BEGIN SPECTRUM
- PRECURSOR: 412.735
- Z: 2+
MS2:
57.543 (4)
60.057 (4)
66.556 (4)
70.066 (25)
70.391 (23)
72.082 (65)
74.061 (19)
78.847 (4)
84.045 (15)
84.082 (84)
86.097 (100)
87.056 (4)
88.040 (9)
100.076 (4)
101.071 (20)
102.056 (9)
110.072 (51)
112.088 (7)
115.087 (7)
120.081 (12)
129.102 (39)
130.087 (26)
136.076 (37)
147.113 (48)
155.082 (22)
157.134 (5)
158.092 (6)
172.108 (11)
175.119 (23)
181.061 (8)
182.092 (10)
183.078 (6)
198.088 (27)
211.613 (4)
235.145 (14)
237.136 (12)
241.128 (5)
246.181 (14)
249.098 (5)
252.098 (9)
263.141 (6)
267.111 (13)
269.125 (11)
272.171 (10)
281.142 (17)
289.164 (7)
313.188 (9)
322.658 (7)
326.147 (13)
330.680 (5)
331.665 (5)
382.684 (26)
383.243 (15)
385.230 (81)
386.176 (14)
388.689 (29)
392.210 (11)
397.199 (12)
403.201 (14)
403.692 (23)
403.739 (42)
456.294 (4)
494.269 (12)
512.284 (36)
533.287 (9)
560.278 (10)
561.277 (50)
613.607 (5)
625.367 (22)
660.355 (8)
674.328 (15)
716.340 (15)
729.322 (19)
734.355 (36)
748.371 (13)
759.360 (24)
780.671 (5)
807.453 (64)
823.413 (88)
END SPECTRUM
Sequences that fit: {"QAIEHVK": "45%", "QALEHVK": "45%"}
Peak annotations, taking the likeliest candidate:
147.113: y1
246.181: y2
383.243: y3
512.284: y4
625.367: y5
313.188: b3
129.102: y1-H2O
130.087: y1-NH3
494.269: y4-H2O
182.092: b2-H2O
183.078: b2-NH3
561.277: b5-H2O
281.142: b5-H2O++
330.680: b6-H2O++
101.071: a1
172.108: a2
72.082: imm. V
84.045: imm. E-H2O
84.082: imm. K-NH3
86.097: imm. L/I
102.056: imm. E
110.072: imm. H

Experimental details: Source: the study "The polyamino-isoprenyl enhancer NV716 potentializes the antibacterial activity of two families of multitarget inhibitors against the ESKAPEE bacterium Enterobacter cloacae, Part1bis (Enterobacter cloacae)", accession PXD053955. The origin of the sample is Enterobacter cloacae. The study tests whether the membrane-permeabilizing enhancer NV716 lets oxadiazolone (OX) and cyclipostin/cyclophostin (CyC) inhibitors act on Enterobacter cloacae. It identifies their protein targets by click-chemistry activity-based protein profiling. Cultures were treated with alkyne probes iBPyneOX or CyC32yne plus NV716, or DMSO plus NV716 as the control. Biotin-clicked proteins were enriched on streptavidin and compared by label-free quantification. Experimental condition: strain: ATCC 23355; material: cell lysate; extract: streptavidin enrichment of click-labelled proteins. The protein sample was treated with trypsin for digestion. Which instrument? Q Exactive Plus. Multiply charged fragments may be listed at their singly charged m/z, since the data were charge-deconvoluted.